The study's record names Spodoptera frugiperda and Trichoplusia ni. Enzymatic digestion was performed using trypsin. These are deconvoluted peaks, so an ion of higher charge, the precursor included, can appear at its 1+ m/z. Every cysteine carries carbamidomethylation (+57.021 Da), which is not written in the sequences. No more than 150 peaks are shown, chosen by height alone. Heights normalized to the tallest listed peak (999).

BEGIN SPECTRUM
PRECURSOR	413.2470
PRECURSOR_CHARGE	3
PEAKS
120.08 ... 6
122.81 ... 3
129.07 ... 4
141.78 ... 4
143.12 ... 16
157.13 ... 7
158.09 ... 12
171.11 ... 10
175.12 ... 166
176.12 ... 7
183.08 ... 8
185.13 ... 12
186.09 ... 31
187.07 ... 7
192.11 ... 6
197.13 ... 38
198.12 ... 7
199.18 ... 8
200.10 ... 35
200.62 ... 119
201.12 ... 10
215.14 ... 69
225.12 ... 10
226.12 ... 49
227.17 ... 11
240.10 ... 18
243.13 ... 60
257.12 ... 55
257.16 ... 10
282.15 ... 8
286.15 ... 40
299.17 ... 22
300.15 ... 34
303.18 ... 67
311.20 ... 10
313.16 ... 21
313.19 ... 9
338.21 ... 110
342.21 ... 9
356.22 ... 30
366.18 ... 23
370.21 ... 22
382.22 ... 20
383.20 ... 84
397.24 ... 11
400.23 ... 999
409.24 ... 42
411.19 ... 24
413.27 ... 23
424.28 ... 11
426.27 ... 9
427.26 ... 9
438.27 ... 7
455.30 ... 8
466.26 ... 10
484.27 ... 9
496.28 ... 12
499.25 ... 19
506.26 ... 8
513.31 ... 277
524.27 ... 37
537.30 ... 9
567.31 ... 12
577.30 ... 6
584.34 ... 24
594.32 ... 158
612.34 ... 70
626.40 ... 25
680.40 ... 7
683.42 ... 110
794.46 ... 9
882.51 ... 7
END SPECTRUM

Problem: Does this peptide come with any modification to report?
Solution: None.

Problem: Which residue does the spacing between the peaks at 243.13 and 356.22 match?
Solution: The residue matching the gap of 113.09 is leucine or isoleucine (L/I), residue mass 113.08.

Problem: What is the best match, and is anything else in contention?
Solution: ELLAQGLLPQR [99%]

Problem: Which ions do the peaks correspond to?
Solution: int GL-CO (143.12); int LA-CO (157.13); y1-NH3 (158.09); int GL (171.11); y1 (175.12); y1 M+1 (176.12); int LA (185.13); int QG (186.09); y3-NH3^2 (192.11); int PQ-CO (198.12); int LL-CO (199.18); int AQ (200.10); y3^2 (200.62); y3^2 M+1 (201.12); a2 (215.14); b2-H2O (225.12); int PQ (226.12); int LL (227.17); b2 (243.13); int AQG (257.12); y2-NH3 (286.15); int QGL (299.17); y2 (303.18); b3-H2O (338.21); y6^2 (342.21); b3 (356.22); int LAQG (370.21); y3-H2O (382.22); y3-NH3 (383.20); y3 (400.23); b4-H2O (409.24); int LLAQ (426.27); b4 (427.26); y4-NH3 (496.28); y4 (513.31); b5-H2O (537.30); a6 (584.34); b6-H2O (594.32); b6 (612.34); y5 (626.40); y6 (683.42); y7-NH3 (794.46); y8 (882.51)

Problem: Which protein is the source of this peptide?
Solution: Eukaryotic translation initiation factor 3 subunit C (LOC118274724, A0A2H1V5U3, Spodoptera frugiperda), residues 608 to 618; it is shared, with other genes numbering 1.